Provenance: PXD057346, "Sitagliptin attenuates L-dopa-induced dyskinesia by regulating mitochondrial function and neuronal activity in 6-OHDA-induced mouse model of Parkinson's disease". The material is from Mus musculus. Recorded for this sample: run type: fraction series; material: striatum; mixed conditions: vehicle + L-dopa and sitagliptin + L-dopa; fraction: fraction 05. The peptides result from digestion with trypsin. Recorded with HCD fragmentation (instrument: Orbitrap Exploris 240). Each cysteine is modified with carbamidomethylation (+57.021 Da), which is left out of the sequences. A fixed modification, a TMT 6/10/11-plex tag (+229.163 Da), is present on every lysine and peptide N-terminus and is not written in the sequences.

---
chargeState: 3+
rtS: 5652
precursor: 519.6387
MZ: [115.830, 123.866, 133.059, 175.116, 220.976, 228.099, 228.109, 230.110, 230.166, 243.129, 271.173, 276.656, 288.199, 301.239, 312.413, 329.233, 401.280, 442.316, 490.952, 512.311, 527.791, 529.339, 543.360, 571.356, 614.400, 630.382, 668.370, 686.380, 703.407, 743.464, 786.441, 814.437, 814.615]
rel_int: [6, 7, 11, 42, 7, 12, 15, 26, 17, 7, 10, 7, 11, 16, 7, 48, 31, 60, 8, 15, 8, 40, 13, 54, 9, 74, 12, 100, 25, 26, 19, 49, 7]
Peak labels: 175.116 -> y1, 288.199 -> y2, 401.280 -> y3, 529.339 -> y4, 630.382 -> y5, 743.464 -> y6, 329.233 -> b1, 442.316 -> b2, 571.356 -> b3, 686.380 -> b4, 814.437 -> b5, 271.173 -> y2-NH3, 512.311 -> y4-NH3, 668.370 -> b4-H2O, 301.239 -> a1, 543.360 -> a3, 786.441 -> a5, 230.110 -> int TQ, 243.129 -> int LE, 230.166 -> intact tag
Putative peptide: VLEDQLTQILR - 0.99
PTMs: only the fixed ones | Formula: C66[13C]4H122N17[15N]O21 | Error: -12.4 ppm | Share of listed intensity explained: 84% | Backbone bonds with an ion: 10 of 10 | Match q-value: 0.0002 | Protein: HECT domain E3 ubiquitin protein ligase 4 (Hectd4, E9Q2E4) | Protein's organism: Mus musculus | Precursor neutral mass: 1555.894 Da | Order not fixed by the main ion series: none